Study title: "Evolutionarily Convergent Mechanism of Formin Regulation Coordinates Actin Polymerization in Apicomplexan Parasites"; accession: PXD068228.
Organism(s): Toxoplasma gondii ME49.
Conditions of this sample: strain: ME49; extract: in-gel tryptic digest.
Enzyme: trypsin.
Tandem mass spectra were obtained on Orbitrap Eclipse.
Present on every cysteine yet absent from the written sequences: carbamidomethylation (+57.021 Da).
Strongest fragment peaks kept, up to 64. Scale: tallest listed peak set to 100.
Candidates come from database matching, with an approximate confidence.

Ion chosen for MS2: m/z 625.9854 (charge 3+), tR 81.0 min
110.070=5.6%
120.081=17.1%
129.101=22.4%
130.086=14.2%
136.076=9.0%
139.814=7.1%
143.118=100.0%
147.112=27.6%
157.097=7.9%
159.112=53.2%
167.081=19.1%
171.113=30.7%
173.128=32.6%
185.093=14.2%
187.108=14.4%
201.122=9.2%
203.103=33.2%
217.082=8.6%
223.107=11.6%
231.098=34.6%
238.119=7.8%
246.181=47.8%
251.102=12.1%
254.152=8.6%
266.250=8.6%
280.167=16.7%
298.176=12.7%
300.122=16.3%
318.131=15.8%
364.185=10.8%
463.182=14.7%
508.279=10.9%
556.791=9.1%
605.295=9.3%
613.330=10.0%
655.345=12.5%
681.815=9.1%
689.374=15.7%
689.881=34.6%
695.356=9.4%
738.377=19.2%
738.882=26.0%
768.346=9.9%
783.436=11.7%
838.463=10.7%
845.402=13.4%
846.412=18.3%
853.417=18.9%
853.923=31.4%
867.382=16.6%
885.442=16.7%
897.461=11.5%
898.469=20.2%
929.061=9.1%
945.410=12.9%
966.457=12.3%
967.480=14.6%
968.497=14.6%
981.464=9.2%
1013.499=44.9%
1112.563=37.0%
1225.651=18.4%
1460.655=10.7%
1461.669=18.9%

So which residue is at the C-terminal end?
Lysine, K.

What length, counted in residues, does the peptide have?
16 residues long.

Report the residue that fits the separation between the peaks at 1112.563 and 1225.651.
The gap equals 113.088 and corresponds to leucine or isoleucine (L/I), which has a residue mass of 113.084.

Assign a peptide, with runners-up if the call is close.
AVTESYLVDDKFFDVK (firm)

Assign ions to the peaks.
143.12 [a2], 246.18 [y2], 1013.50 [y8], 1112.56 [y9], 853.92 [y14^2+ 13C], 171.11 [b2], 147.11 [y1], 738.88 [y12^2+ 13C], 129.10 [y1-18], 898.47 [y7], 738.38 [y12^2+], 853.42 [y14^2+], 1225.65 [y10], 120.08 [immonium F], 300.12 [internal-TES-18], 318.13 [internal-TES], 130.09 [y1-17], 655.35 [y5], 783.44 [y6], 508.28 [y4], 364.19 [internal-SYL], 613.33 [y10^2+], 556.79 [y9^2+], 136.08 [immonium Y], 254.15 [b3-18]

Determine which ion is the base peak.
The identity of the m/z 143.118 peak is a2: the first 2 residues (AV), charge 1+, minus CO.

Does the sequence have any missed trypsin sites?
1: after K11.